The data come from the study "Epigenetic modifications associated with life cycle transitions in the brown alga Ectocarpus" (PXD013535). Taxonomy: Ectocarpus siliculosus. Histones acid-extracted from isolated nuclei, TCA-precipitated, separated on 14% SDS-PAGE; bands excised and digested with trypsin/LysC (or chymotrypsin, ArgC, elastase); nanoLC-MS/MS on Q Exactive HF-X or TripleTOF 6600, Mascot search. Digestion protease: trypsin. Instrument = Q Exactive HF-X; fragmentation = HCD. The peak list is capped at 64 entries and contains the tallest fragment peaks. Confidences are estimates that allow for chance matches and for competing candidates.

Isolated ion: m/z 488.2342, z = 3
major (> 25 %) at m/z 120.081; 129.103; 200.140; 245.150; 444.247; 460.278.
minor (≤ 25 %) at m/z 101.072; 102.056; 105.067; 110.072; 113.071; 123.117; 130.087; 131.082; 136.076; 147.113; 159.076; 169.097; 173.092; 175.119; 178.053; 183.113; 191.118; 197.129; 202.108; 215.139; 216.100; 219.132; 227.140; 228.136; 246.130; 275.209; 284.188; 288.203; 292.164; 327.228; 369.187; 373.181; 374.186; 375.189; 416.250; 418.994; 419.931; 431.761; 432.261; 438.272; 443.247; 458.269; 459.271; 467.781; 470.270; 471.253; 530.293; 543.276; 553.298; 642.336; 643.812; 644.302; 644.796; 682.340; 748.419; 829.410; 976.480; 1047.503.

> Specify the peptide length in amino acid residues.
12 residues in total.

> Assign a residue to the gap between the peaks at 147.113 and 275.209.
Difference 128.096, in line with lysine (K) (residue mass 128.095).

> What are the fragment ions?
147.113 y(1) +K, 275.209 y(2) +K, 438.272 y(3) +Y, 553.298 y(4) +D, 682.340 y(5) +E, 829.410 y(6) +F, 976.480 y(7) +F, 159.076 b(2) +AS, 129.103 y(1)-H2O, 130.087 y(1)-NH3, 643.812 y(10)-H2O^2+, 644.302 y(10)-NH3^2+, 131.082 a(2), 101.072 imm(Q), 102.056 imm(E), 120.081 imm(F), 136.076 imm(Y)

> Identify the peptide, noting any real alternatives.
ASQEAFFEDYKK, probability 0.99

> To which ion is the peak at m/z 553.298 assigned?
The peak at m/z 553.298 belongs to y(4), i.e. the last 4 residues (DYKK), charge 1+.

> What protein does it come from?
Ascorbate peroxidase (APX, D7G488), residues 226 to 237.